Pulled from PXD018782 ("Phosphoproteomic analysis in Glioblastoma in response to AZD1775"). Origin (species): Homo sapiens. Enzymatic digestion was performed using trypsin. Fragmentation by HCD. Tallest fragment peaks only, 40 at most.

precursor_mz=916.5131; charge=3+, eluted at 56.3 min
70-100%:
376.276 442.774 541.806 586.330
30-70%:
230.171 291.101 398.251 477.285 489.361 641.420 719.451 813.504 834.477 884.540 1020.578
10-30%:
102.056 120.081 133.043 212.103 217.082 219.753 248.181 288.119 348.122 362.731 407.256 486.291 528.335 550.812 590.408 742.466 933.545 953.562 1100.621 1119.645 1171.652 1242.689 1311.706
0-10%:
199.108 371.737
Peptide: [+229.1629]-INALTAASEAAC[+57.0215]LIVSVDETIK[+229.1629]
Chance of being right: 99%
PTMs: a TMT 6/10/11-plex tag on the N-terminus, carbamidomethylation on C12 and a TMT 6/10/11-plex tag on K22 | Molecular formula: C114[13C]8H209N27[15N]2O39S | Mass error: -0.6 ppm | Share of listed intensity explained: 54% | From protein: T-complex protein 1 subunit eta (CCT7, Q99832) | Taxon: Homo sapiens | Neutral mass: 2746.517 Da
Peaks accounted for: 102.056 -> Imm-E, 133.043 -> Imm-C(cam), 217.082 -> internal-SE, 230.171 -> tag ion, 288.119 -> internal-ASE, 376.276 -> y1, 489.361 -> y2, 528.335 -> b3, 590.408 -> y3, 641.420 -> b4, 719.451 -> y4, 742.466 -> b5, 813.504 -> b6, 834.477 -> y5, 884.540 -> b7, 933.545 -> y6, 953.562 -> b8-H2O, 1020.578 -> y7, 1100.621 -> b9, 1119.645 -> y8, 1171.652 -> b10, 1242.689 -> b11